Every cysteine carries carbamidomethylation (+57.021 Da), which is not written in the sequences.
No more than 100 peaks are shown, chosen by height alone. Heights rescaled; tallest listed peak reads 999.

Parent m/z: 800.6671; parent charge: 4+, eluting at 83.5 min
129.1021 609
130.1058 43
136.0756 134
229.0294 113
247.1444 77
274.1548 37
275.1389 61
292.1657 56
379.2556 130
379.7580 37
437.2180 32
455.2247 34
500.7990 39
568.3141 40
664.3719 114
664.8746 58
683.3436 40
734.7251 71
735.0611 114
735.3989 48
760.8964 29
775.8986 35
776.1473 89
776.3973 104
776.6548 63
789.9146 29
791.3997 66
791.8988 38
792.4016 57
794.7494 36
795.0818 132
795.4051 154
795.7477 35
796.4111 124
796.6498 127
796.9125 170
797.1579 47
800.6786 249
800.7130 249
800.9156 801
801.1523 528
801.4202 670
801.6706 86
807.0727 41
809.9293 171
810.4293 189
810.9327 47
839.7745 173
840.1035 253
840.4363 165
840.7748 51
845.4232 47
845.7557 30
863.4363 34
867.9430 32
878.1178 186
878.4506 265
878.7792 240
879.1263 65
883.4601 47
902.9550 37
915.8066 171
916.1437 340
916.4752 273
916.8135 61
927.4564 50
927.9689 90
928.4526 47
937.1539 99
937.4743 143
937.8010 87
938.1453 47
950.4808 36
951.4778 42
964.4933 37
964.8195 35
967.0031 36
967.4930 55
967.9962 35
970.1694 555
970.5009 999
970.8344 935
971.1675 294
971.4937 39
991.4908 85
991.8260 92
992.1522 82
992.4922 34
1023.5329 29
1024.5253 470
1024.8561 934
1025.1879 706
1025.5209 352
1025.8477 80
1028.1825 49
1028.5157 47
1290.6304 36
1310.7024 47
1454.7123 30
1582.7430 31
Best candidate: KYYLDSLDRIGAADYQPTEQDILRTRV 99%
Modifications: none
Monoisotopic mass: 3198.6309 Da
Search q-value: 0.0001
Species: Homo sapiens
Order taken from the database: S6-L7, G11-A12, A13-D14, Y15-Q16, P17-E19, Q20-D21, I22-R26
Fragment assignments: 136.08 imm Y, 274.15 b2-H2O, 275.14 b2-NH3, 292.17 b2, 379.26 y6(2+), 379.76 y6(2+) iso1, 437.22 b3-H2O, 455.22 b3, 500.80 y8(2+), 568.31 b4, 664.37 y11(2+), 664.87 y11(2+) iso1, 683.34 b5, 734.73 y19(3+), 735.06 y19(3+) iso1, 735.40 y19(3+) iso2, 791.40 b14(2+), 791.90 b14(2+) iso1, 792.40 b14(2+) iso2, 809.93 y13(2+), 810.43 y13(2+) iso1, 810.93 y13(2+) iso2, 839.77 y22(3+), 840.10 y22(3+) iso1, 840.44 y22(3+) iso2, 840.77 y22(3+) iso3, 878.12 y23(3+), 878.45 y23(3+) iso1, 878.78 y23(3+) iso2, 883.46 b7, 902.96 y15(2+), 915.81 y24(3+), 916.14 y24(3+) iso1, 916.48 y24(3+) iso2, 916.81 y24(3+) iso3, 927.97 b16-H2O(2+), 967.00 y17(2+), 970.17 y25(3+), 970.50 y25(3+) iso1, 970.83 y25(3+) iso2, 971.17 y25(3+) iso3, 1023.53 y18(2+), 1024.53 y26(3+), 1024.86 y26(3+) iso1, 1025.19 y26(3+) iso2, 1025.52 y26(3+) iso3, 1028.18 b26(3+), 1028.52 b26(3+) iso1, 1310.70 y11-NH3, 1454.71 b25-H2O(2+)

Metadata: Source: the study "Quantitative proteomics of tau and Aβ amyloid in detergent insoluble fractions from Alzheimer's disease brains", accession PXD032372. The sample derives from Homo sapiens. Experimental condition: material: frontal cortex; clinical group: Alzheimer's disease. Protein digestion was performed with Lys-N. The peptide ions were fragmented by HCD; the mass spectrometer was Orbitrap Eclipse.